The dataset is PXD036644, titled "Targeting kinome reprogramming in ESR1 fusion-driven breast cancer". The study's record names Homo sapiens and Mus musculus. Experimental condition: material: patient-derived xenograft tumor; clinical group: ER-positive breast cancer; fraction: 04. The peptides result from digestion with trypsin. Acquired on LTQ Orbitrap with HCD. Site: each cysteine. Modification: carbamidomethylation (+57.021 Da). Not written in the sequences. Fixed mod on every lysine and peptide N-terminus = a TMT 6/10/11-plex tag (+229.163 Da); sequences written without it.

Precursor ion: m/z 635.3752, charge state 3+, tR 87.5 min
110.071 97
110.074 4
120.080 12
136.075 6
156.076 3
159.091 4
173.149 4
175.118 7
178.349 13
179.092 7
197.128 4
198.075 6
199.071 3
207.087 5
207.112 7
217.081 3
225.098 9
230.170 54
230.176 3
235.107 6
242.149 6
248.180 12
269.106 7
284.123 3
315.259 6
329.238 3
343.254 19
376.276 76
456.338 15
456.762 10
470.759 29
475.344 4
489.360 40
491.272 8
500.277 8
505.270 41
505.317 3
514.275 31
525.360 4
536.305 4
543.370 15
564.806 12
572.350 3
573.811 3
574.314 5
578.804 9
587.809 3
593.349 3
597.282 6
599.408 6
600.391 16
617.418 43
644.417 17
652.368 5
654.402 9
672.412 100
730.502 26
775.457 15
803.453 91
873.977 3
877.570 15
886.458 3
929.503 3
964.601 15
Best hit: LISEMHSFIQIK (99%)
PTMs: only the fixed ones
Elemental formula: C82[13C]8H148N18[15N]2O22S
Theoretical neutral mass: 1903.1007 Da
Error: +1.6 ppm
Share of listed intensity explained: 84%
Backbone bonds with an ion: 11 of 11
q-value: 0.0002
Protein: Gamma-interferon-inducible protein 16 (IFI16, Q16666)
Protein positions: 378-389
Species: Homo sapiens
Fragment ions: 672.412 -> b(4), 110.071 -> imm(H), 803.453 -> b(5), 376.276 -> y(1), 230.170 -> cleaved tag, 617.418 -> y(3), 505.270 -> b(7)-H2O^2, 489.360 -> y(2), 514.275 -> b(7)^2, 470.759 -> b(6)^2, 730.502 -> y(4), 343.254 -> b(1), 644.417 -> a(4), 600.391 -> y(3)-NH3, 964.601 -> y(6), 456.338 -> b(2), 543.370 -> b(3), 775.457 -> a(5), 877.570 -> y(5), 120.080 -> imm(F), 225.098 -> int HS, 654.402 -> b(4)-H2O, 578.804 -> b(8)-H2O^2, 207.112 -> int SF-CO, 269.106 -> int MH, 315.259 -> a(1), 235.107 -> int SF, 599.408 -> y(3)-H2O, 242.149 -> int IQ, 207.087 -> int HS-H2O, 525.360 -> b(3)-H2O, 587.809 -> b(8)^2, 217.081 -> int SE, 199.071 -> int SE-H2O